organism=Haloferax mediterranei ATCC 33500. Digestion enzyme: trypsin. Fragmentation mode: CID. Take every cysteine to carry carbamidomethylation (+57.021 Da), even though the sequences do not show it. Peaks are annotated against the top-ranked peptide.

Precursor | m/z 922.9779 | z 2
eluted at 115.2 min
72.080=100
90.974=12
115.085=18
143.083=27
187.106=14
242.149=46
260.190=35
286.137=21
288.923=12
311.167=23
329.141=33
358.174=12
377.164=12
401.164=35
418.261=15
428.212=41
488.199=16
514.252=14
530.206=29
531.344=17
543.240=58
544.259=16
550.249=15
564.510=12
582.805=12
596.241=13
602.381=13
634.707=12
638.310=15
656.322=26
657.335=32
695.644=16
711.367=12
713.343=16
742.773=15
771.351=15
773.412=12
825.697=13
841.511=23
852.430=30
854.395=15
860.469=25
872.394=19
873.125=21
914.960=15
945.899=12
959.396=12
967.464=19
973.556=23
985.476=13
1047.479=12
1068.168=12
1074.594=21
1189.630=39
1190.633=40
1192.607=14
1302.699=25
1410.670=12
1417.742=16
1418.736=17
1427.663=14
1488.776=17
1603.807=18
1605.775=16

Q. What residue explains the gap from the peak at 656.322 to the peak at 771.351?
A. Gap: 115.029 | Match: aspartate (D) | Residue mass: 115.027

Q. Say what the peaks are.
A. [(418.26, "y4"), (531.34, "y5 +L"), (602.38, "y6 +A"), (860.47, "y8 +EE"), (973.56, "y9 +I"), (1074.59, "y10 +T"), (1189.63, "y11 +D"), (1302.70, "y12 +I"), (1417.74, "y13 +D"), (1488.78, "y14 +A"), (1603.81, "y15 +D"), (143.08, "b2 +AA"), (242.15, "b3 +V"), (428.21, "b5 +DA"), (543.24, "b6 +D"), (656.32, "b7 +I"), (771.35, "b8 +D"), (872.39, "b9 +T"), (985.48, "b10 +I"), (1427.66, "b14"), (638.31, "b7-H2O"), (854.40, "b9-H2O"), (967.46, "b10-H2O"), (115.09, "a2"), (286.14, "int. AVD"), (401.16, "int. VDAD"), (72.08, "immonium V"), (1190.63, "y11 iso1"), (1418.74, "y13 iso1")]

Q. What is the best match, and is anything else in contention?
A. {"AAVDADIDTIEEALSALK": "very strong"}